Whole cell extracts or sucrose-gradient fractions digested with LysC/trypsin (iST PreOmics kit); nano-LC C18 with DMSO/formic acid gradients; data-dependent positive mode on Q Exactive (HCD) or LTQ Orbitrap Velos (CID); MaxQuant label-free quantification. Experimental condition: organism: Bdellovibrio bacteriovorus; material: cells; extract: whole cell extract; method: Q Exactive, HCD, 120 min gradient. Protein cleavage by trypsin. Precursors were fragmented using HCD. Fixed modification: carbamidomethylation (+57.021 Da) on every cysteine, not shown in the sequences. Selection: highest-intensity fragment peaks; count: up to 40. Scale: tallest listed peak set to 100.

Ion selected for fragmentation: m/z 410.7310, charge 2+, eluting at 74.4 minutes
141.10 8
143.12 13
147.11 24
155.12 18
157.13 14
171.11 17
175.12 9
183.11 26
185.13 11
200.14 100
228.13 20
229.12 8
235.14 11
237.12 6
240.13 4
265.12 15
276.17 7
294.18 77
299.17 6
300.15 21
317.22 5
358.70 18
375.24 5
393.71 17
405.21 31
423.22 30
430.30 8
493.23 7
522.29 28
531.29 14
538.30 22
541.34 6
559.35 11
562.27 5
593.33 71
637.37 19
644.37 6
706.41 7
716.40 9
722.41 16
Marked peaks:
mz,ion
147.11,y1
294.18,y2
423.22,y3
522.29,y4
593.33,y5
706.41,y6
228.13,b2
299.17,b3
276.17,y2-H2O
405.21,y3-H2O
200.14,a2
143.12,internal-AV-CO
157.13,internal-LA-CO
171.11,internal-AV
185.13,internal-LA
229.12,internal-VE
300.15,internal-AVE
Leading candidate: NLAVEFK, 99%
Molecular formula: C38H61N9O11
Calculated mass: 819.4491 Da
Mass error: -2.0 ppm
Matched intensity: 65%
Stretches of unproven order: none
Probably mixed in: VYELGIK, charge 2, m/z 411.24; its peaks: y3 317.22, y4 430.30, y5 559.35, y6 722.41